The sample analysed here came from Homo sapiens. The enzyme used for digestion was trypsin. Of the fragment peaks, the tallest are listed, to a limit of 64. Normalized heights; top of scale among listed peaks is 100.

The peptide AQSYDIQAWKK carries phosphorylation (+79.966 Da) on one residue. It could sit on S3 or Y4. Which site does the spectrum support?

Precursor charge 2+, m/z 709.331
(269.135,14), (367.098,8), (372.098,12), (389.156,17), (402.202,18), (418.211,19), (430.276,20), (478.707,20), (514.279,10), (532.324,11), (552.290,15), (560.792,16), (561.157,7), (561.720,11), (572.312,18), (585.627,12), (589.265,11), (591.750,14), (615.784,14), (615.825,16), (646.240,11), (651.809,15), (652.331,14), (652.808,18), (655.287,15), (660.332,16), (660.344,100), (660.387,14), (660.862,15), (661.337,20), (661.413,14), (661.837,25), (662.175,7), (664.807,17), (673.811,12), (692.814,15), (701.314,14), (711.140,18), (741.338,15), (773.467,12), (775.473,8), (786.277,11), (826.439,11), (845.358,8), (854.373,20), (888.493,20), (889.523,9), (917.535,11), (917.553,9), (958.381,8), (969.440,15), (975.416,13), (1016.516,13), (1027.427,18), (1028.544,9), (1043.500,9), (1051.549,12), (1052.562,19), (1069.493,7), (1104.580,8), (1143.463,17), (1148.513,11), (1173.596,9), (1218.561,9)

Localized to S3: AQS(+79.97)YDIQAWKK. The site that agrees with b3 at 367.098 and y8 at 1051.549 is S3 and not Y4.

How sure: 95%
Interpreted peaks:
p-H3PO4^2 660.344
y7 888.493
b9 1143.463
y10-H2O^2 664.807
y9-H3PO4^2 560.792
y5 660.387
y8 1051.549
y10^2 673.811
y6 773.467
y4 532.324
internal QAWK 514.279
y9 1218.561
b3 367.098